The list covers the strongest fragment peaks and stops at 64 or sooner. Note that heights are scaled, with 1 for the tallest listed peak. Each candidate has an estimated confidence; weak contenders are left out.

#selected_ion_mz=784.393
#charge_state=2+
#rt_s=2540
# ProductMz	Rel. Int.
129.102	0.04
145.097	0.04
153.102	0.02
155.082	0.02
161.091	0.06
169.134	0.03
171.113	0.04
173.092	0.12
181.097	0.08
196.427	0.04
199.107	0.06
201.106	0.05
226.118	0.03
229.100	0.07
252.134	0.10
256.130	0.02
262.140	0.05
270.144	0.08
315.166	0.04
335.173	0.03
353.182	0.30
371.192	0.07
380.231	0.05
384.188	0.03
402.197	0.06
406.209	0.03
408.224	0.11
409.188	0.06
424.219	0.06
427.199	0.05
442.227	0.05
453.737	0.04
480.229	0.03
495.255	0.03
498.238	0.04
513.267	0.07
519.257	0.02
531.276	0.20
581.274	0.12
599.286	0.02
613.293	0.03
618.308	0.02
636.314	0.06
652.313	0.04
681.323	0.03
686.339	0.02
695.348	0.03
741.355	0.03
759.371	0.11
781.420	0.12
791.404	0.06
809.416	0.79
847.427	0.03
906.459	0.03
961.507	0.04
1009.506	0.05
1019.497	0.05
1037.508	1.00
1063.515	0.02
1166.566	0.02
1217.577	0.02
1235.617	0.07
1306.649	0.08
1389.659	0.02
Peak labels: 161.091 [y2], 262.140 [y3], 531.276 [y6], 759.371 [y8], 315.166 [b3], 402.197 [b4], 613.293 [b7], 809.416 [b9], 906.459 [b10], 453.737 [b10++], 1037.508 [b11], 519.257 [b11++], 1235.617 [b13], 618.308 [b13++], 1306.649 [b14], 513.267 [y6-H2O], 741.355 [y8-H2O], 384.188 [b4-H2O], 791.404 [b9-H2O], 1019.497 [b11-H2O], 695.348 [b15-H2O++], 781.420 [a9], 1009.506 [a11], 145.097 [internal TA-CO], 155.082 [internal PG], 171.113 [internal PT-CO], 173.092 [internal TA], 181.097 [internal PT-H2O], 199.107 [internal PT], 201.106 [internal PM-CO], 229.100 [internal PM], 252.134 [internal PTA-H2O], 270.144 [internal PTA], 371.192 [internal PTAT], 408.224 [internal PGGPV], 427.199 [internal PMPT], 442.227 [internal PTATA], 498.238 [internal PMPTA], 599.286 [internal PMPTAT]
Candidates: {"KADSPGGPVPMPTATAA": "confident"}
Chemical formula: C67H110N18O23S
Intensity explained: 77%
Bonds covered: 9 of 16
Protein: Methionine aminopeptidase (SMACR_05865, A0A8S8ZI59)
Position in protein: 362-378
Organism: Sordaria macrospora
Neutral mass: 1566.771 Da
Residues whose order the peaks leave open: K1-D3, P5-G7, P8-V9, P12-T13

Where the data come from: Sample origin: Sordaria macrospora. Recorded for this sample: strain: R19027 (wild type); genotype: wild type; genome: PRJNA391581; material: mycelium; time: 7 days; medium: BMM liquid medium; method: trypsin digestion, pH 8. The enzyme used for digestion was trypsin.